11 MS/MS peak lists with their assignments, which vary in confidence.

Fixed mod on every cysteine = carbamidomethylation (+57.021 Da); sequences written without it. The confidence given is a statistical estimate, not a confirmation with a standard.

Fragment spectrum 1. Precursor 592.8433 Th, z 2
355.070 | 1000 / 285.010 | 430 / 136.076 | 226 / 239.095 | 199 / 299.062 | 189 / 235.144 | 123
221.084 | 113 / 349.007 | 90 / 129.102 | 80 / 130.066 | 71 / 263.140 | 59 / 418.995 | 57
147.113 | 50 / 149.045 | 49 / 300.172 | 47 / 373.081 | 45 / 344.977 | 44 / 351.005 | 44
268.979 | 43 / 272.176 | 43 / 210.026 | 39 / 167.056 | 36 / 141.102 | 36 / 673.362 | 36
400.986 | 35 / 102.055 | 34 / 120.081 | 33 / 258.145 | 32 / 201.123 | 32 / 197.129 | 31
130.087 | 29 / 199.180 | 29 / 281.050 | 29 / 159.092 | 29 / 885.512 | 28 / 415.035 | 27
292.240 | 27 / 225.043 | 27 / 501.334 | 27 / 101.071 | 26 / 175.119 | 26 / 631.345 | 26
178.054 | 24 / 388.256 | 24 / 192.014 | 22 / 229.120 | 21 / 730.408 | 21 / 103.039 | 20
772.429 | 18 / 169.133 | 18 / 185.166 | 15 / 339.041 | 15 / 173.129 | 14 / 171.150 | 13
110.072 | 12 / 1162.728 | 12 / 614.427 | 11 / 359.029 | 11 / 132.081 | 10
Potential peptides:
1. LWLVGDLVNR (0.45)
2. something else (0.55)
Peak annotations: immonium W (159.092) | y1 (175.119) | a2 (272.176) | b2 (300.172) | y6 (673.362) | y7 (772.429) | y8 (885.512)

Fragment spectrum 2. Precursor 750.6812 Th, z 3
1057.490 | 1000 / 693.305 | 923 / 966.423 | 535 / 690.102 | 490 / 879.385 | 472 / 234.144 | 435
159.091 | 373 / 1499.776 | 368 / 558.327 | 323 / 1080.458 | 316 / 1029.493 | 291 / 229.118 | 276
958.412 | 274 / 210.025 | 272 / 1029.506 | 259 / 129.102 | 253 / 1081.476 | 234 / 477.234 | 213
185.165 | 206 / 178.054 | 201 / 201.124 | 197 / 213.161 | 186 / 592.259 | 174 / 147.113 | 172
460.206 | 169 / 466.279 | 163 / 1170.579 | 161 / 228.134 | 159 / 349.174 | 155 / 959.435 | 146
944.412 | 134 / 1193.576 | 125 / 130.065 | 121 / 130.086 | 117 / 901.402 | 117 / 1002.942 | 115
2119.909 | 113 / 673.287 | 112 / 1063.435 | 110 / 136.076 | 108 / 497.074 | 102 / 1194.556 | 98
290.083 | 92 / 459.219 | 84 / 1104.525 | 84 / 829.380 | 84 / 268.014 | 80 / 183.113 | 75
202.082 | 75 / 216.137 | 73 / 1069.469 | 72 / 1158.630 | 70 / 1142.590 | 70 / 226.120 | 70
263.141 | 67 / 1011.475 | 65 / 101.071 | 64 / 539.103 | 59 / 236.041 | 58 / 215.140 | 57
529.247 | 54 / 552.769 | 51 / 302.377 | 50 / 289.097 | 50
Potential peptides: no confident match

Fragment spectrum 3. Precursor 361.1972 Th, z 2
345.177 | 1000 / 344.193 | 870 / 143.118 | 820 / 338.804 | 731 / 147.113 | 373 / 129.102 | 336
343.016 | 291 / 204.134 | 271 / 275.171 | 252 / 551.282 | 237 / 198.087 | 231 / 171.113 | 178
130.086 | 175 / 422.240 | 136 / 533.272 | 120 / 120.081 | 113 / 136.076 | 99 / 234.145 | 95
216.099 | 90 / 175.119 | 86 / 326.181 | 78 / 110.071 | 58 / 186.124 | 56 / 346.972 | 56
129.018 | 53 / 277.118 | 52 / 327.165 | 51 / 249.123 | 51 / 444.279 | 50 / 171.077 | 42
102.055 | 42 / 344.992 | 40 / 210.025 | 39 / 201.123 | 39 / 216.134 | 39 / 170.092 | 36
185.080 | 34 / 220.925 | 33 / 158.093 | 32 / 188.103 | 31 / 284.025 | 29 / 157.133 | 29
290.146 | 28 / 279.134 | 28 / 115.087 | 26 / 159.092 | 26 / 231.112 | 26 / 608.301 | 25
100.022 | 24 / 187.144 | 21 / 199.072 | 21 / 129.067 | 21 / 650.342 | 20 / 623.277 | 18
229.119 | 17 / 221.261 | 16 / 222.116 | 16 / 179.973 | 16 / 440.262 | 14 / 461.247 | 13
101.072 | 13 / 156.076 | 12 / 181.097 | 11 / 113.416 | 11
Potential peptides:
1. AVEFAGK (0.98)
Precursor error: -1.1 ppm
Bond coverage: 5 of 6
Peak annotations: immonium E (102.055) | immonium F (120.081) | y1-H2O (129.102) | y1-NH3 (130.086) | a2 (143.118) | y1 (147.113) | b2 (171.113) | y2-H2O (186.124) | y2 (204.134) | y3 (275.171) | y4 (422.240) | y5-H2O (533.272) | y5 (551.282)

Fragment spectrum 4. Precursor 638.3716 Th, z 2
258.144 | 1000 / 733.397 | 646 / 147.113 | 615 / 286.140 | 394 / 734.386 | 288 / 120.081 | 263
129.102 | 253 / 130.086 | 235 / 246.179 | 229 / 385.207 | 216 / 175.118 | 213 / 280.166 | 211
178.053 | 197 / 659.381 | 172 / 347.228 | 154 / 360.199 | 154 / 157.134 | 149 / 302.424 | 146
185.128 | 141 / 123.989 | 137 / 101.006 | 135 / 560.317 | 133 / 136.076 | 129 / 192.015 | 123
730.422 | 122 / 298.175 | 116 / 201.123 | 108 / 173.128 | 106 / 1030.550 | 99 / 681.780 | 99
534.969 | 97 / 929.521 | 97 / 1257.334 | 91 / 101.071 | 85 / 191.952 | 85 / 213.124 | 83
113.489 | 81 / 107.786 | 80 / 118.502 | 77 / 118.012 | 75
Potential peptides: no reliable match

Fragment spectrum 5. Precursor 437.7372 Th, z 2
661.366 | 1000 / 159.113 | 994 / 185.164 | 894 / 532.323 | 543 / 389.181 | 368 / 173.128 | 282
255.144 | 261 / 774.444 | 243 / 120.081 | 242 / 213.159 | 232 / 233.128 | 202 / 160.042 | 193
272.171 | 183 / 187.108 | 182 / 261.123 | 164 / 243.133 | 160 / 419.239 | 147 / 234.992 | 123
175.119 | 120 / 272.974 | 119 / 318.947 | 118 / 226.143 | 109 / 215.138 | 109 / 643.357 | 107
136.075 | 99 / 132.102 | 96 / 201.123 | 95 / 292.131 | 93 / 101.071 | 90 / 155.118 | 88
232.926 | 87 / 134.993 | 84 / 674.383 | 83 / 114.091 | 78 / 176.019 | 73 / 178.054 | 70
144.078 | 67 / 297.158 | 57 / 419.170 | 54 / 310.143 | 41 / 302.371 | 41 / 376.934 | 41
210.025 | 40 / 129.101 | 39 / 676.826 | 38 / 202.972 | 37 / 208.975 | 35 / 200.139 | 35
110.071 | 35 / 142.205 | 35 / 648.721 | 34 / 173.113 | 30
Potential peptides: not identified

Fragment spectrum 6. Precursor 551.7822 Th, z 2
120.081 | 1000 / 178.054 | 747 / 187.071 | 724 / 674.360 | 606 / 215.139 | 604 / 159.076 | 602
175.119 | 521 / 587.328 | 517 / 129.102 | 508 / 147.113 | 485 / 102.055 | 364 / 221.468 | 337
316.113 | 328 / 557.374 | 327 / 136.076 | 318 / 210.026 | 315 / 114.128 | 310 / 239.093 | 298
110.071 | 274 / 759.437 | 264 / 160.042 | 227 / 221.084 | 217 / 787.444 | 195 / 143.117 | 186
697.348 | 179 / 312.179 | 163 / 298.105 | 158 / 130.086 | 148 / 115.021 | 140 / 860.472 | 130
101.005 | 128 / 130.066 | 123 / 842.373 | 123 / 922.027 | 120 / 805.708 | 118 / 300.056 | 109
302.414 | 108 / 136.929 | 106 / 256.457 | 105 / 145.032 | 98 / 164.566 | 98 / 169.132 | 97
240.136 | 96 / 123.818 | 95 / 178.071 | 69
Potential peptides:
1. DAELSPALMR (0.90)
Precursor error: +0.9 ppm
Bond coverage: 5 of 9
Peak annotations: immonium E (102.055) | a2 (159.076) | y1 (175.119) | b2 (187.071) | b3-H2O (298.105) | b3 (316.113) | y5 (587.328) | y6 (674.360) | y7 (787.444)

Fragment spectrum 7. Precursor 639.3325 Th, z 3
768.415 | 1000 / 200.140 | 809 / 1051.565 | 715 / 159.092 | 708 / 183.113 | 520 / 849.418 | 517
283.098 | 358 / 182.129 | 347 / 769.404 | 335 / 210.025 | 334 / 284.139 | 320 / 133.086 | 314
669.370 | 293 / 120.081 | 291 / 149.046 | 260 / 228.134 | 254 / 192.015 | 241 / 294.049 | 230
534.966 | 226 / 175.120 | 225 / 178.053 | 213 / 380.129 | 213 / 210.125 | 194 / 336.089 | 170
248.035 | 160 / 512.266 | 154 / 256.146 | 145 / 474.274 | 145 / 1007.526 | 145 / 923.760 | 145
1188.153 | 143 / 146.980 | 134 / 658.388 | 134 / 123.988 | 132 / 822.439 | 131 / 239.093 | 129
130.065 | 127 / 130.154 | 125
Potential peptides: no confident match

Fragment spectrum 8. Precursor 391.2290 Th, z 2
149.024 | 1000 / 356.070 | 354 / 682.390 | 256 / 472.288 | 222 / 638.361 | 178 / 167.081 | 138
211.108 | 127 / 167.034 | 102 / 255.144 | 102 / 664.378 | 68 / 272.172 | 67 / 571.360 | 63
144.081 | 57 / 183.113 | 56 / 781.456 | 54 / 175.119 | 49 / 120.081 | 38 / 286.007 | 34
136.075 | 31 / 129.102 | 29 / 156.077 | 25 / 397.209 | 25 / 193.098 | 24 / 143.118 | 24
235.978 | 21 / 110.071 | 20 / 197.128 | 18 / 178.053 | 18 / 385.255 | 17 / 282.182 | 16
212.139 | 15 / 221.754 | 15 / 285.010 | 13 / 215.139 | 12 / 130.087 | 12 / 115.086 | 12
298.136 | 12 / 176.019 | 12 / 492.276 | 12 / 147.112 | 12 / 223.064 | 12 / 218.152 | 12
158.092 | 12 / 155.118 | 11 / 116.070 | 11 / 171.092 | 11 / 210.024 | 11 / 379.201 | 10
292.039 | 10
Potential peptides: unassigned

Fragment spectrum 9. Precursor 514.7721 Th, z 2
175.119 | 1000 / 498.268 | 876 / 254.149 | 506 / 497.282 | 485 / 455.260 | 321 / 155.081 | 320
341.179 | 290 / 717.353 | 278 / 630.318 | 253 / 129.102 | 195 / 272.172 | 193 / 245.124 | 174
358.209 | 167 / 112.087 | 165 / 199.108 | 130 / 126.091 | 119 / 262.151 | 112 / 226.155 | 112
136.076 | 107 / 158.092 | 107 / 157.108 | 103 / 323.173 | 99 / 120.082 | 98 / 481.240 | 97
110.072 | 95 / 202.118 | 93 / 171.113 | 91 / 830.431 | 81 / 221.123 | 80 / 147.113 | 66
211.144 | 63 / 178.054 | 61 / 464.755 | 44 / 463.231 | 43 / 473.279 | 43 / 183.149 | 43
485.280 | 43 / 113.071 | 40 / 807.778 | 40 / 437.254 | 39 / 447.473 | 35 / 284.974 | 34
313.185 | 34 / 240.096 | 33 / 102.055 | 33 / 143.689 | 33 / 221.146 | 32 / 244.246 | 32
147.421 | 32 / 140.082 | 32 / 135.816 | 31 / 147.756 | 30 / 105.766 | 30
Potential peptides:
1. TPLSPEQTR (0.65)
2. something else (0.35)
Peak annotations: immonium E (102.055) | immonium R-NH3 (112.087) | y1-H2O (157.108) | y1-NH3 (158.092) | a2 (171.113) | y1 (175.119) | b2 (199.108) | y5 (630.318) | y6 (717.353) | y7 (830.431)

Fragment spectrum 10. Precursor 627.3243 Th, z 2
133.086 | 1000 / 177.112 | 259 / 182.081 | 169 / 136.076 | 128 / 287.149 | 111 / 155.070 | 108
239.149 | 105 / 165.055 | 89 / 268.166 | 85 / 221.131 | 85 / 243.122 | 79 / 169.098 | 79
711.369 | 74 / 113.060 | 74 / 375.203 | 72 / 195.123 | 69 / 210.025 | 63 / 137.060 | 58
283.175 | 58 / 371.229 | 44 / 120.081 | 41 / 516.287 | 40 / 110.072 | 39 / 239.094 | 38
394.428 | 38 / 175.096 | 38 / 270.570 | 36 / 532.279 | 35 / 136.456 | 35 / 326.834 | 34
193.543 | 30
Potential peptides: unidentified

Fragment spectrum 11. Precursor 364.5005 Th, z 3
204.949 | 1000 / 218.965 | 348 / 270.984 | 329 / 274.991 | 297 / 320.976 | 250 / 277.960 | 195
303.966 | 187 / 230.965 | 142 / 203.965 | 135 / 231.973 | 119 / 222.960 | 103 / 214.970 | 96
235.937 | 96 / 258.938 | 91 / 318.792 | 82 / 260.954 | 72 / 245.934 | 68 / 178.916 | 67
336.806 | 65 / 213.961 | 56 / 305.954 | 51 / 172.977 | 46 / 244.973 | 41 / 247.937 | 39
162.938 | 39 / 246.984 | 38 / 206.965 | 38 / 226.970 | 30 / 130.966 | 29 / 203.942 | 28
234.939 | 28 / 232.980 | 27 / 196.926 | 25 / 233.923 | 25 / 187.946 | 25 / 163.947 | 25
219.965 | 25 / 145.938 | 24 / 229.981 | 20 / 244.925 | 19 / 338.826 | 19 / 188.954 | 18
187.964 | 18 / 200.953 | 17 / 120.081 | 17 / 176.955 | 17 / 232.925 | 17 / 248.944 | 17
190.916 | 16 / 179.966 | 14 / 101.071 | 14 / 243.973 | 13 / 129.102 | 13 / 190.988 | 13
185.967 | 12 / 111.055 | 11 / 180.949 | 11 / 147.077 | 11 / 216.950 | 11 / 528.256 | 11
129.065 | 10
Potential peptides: no confident match

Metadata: Enzyme used for proteolysis: trypsin. Spectra from Orbitrap Fusion. Fragments with a clear isotope pattern were recalculated as singly charged ions.